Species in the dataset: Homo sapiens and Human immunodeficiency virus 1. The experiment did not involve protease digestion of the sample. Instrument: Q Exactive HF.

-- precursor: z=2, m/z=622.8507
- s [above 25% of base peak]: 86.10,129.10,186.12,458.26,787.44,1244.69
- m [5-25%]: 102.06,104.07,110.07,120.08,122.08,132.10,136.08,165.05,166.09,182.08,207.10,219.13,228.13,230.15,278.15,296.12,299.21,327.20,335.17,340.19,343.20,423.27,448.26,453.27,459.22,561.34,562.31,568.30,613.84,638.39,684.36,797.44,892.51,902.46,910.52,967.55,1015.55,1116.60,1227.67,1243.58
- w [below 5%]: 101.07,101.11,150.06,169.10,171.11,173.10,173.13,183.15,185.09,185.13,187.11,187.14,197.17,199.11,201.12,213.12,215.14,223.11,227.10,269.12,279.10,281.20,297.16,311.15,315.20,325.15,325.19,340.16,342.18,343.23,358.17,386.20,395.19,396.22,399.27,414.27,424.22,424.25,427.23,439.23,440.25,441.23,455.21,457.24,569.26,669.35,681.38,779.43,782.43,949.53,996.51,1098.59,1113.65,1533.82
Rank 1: KTIDPELLGKM
Est. probability: 99%
Also possible: n/a
Molecular formula: C55H97N13O17S
Theoretical neutral mass: 1243.6846 Da
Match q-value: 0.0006
Protein's organism: Homo sapiens
Measured neutral mass: 1243.687 Da
Order not fixed by the main ion series: P5-E6
Fragment annotation:
mz,ion
150.06,y(1)
278.15,y(2)
335.17,y(3)
448.26,y(4)
561.34,y(5)
787.44,y(7)
902.46,y(8)
1015.55,y(9)
1116.60,y(10)
230.15,b(2)
343.23,b(3)
458.26,b(4)
684.36,b(6)
797.44,b(7)
910.52,b(8)
967.55,b(9)
1098.59,y(10)-H2O
213.12,b(2)-NH3
440.25,b(4)-H2O
441.23,b(4)-NH3
779.43,b(7)-H2O
892.51,b(8)-H2O
949.53,b(9)-H2O
101.11,a(1)
613.84,p-H2O^2+
1244.69,p
299.21,internal-LGK
340.19,internal-PEL
453.27,internal-PELL
455.21,internal-IDPE
638.39,internal-PELLGK
86.10,imm(L/I)
102.06,imm(E)